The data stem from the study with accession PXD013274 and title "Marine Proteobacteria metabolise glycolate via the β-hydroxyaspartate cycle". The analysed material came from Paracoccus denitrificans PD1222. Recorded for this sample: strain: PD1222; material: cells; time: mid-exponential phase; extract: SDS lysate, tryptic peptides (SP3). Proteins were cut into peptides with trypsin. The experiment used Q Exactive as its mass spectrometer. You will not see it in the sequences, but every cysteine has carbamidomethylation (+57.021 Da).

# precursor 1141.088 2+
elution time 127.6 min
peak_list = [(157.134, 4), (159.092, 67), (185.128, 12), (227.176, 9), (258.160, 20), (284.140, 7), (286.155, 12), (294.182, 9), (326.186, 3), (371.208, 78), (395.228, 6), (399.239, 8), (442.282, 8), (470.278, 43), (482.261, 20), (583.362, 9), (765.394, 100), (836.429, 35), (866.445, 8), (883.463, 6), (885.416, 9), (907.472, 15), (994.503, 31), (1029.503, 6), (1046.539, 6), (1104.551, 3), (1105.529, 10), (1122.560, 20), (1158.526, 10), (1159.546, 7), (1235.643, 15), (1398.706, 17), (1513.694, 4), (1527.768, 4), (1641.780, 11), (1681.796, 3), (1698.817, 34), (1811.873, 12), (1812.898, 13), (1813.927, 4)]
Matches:
1. AIWVLGNEYLQSAAPWSTFK (confidence 99%)
Modifications: none | Chemical formula: C109H157N25O29 | Monoisotopic mass: 2280.1579 Da | Bond coverage: 16 of 19 | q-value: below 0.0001 | From protein: Methionine--tRNA ligase (metG, A1B3P3) | Taxon: Paracoccus denitrificans
Annotated peaks: 157.134 a2, 159.092 Imm-W, 185.128 b2, 258.160 int. WV-CO, 284.140 int. PW, 286.155 int. WV, 294.182 y2, 371.208 b3, 395.228 y3, 399.239 int. IWV, 442.282 a4, 470.278 b4, 482.261 y4, 583.362 b5, 765.394 y6, 836.429 y7, 866.445 b8-NH3, 883.463 b8, 907.472 y8, 994.503 y9, 1029.503 b9-NH3, 1046.539 b9, 1104.551 y10-H2O, 1105.529 y10-NH3, 1122.560 y10, 1235.643 y11, 1398.706 y12, 1527.768 y13, 1641.780 y14, 1681.796 y15-NH3, 1698.817 y15